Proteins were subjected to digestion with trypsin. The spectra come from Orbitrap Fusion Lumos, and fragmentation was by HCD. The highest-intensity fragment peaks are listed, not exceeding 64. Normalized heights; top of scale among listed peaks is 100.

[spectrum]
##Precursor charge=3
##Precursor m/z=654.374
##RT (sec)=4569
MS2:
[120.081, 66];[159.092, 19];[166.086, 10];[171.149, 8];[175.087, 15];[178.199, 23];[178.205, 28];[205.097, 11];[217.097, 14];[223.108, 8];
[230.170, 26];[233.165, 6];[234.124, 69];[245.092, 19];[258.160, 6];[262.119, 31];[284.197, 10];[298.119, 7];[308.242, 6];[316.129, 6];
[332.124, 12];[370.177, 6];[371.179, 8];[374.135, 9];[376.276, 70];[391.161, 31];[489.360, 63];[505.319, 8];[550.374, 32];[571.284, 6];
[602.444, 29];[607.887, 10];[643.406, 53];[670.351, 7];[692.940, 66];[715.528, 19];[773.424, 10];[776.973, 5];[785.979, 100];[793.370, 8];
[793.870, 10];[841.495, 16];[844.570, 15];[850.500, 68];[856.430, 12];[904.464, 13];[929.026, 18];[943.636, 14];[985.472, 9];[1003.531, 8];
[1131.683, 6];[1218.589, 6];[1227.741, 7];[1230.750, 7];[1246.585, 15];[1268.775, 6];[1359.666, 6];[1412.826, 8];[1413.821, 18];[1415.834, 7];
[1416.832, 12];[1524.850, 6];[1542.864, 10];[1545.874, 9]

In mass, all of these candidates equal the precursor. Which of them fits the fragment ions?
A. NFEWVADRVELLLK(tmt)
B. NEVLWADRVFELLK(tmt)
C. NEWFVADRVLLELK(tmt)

Best fit: A

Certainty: 99%
Ions assigned: 120.081 is F immonium, 159.092 is W immonium, 230.170 is intact tag, 234.124 is a2, 245.092 is b2-NH3, 262.119 is b2, 298.119 is int. EW-H2O, 316.129 is int. EW, 374.135 is b3-NH3, 376.276 is y1, 391.161 is b3, 489.360 is y2, 550.374 is y7^2+, 602.444 is y3, 607.887 is y8^2+, 643.406 is y9^2+, 692.940 is y10^2+, 715.528 is y4, 776.973 is y11-H2O^2+, 785.979 is y11^2+, 841.495 is y12-H2O^2+, 844.570 is y5, 850.500 is y12^2+, 943.636 is y6, 1218.589 is a10, 1246.585 is b10, 1268.775 is y9-NH3, 1359.666 is b11